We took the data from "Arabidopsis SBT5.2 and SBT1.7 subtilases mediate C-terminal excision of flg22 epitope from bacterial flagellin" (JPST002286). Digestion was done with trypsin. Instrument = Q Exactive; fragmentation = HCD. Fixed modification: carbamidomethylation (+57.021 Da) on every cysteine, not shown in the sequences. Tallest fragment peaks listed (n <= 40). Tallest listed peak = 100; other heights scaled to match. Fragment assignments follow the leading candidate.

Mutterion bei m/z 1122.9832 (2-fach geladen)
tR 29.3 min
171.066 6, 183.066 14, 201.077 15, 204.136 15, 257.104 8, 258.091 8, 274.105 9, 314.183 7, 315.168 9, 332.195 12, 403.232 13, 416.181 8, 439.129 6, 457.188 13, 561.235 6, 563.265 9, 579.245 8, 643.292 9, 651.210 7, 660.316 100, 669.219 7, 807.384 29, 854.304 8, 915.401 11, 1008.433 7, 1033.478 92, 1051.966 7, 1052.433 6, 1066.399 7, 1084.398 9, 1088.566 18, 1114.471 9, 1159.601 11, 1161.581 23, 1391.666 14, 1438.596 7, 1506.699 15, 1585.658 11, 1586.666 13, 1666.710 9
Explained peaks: 204.136 [y2 +GK], 332.195 [y3 +Q], 403.232 [y4 +A], 563.265 [y5 +C], 660.316 [y6 +P], 807.384 [y7 +F], 1033.478 [y9 +PE], 1161.581 [y10 +K], 1391.666 [y12 +TE], 1506.699 [y13 +D], 915.401 [y15++ +YC], 1008.433 [y17++ +GE], 416.181 [b5], 579.245 [b6 +Y], 854.304 [b8 +CD], 1084.398 [b10 +TE], 1438.596 [b13 +KPE], 1585.658 [b14 +F], 314.183 [y3-H2O], 315.168 [y3-NH3], 643.292 [y6-NH3], 561.235 [b6-H2O], 1114.471 [p-NH3++], 258.091 [internal-PC], 274.105 [internal-SGE], 439.129 [internal-YCD], 457.188 [internal-PCAQ], 1586.666 [b14 iso1]
Best hit: AASGEYCDTEKPEFPCAQGK (confidence 0.99)
Modified residues: only the fixed ones
Molecular formula: C94H141N25O35S2
Mass error: +2.5 ppm
Intensity explained: 81%
Backbone bonds with an ion: 13 of 19
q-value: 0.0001
Measured neutral mass: 2243.952 Da
Order taken from the database: A1-S3, G4-E5, T9-E10, P12-E13, G19-K20